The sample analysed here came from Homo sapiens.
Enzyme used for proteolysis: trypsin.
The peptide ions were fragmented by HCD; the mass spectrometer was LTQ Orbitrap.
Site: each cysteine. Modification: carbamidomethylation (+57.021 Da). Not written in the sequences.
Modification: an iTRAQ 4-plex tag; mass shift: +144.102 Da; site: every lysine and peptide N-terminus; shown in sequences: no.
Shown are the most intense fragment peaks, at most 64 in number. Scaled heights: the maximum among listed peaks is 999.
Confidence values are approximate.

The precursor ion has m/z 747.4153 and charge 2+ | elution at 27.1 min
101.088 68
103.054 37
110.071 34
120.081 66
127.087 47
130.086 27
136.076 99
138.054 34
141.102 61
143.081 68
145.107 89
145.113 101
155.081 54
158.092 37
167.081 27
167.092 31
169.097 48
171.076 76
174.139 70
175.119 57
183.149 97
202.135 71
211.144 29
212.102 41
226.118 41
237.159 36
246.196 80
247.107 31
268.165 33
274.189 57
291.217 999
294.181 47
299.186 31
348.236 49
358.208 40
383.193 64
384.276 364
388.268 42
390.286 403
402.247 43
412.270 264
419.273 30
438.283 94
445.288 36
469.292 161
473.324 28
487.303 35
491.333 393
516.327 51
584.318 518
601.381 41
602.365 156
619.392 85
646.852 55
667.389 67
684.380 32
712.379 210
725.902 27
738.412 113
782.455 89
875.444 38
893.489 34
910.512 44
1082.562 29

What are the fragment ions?
y1 (291.217) | b5 (584.318) | y2 (390.286) | y3 (491.333) | a3 (384.276) | b3 (412.270) | b6 (712.379) | b4 (469.292) | y4-NH3 (602.365) | precursor-H2O++ (738.412) | Imm-Y (136.076) | int. PL-CO (183.149) | y5 (782.455) | y4 (619.392) | b1 (202.135) | a1 (174.139) | int. PLGD (383.193) | y1-NH3 (274.189) | y10++ (646.852) | y6 (910.512) | y4-H2O (601.381) | b7 (875.444) | y6-NH3 (893.489) | int. PLG (268.165) | a6 (684.380) | b2 (299.186) | int. PL (211.144) | y8 (1082.562) | y3-H2O (473.324)

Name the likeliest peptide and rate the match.
GPLGDQYQTVK [0.99]